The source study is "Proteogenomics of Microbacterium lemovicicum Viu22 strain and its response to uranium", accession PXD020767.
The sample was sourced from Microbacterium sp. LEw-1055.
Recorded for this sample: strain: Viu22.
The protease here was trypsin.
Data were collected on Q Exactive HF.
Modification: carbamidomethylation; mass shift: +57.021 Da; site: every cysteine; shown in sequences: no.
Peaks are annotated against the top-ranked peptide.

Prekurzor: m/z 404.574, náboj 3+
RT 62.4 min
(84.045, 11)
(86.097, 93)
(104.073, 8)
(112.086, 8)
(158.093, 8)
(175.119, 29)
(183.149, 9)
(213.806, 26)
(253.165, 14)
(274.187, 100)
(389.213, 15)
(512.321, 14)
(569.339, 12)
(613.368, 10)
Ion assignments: y1 +R = 175.119 | y2 +V = 274.187 | y3 +D = 389.213 | b4 = 512.321 | b5 +T = 613.368 | y1-NH3 = 158.093 | b2-NH3 = 253.165 | immonium E-H2O = 84.045 | immonium L/I = 86.097 | immonium R-NH3 = 112.086
Peptide: LRIETPIDVR (high)
Modifications: none
Chemical formula: C53H94N16O16
Calculated mass: 1210.7034 Da
Bonds covered: 5 of 9
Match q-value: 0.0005
Measured neutral mass: 1210.700 Da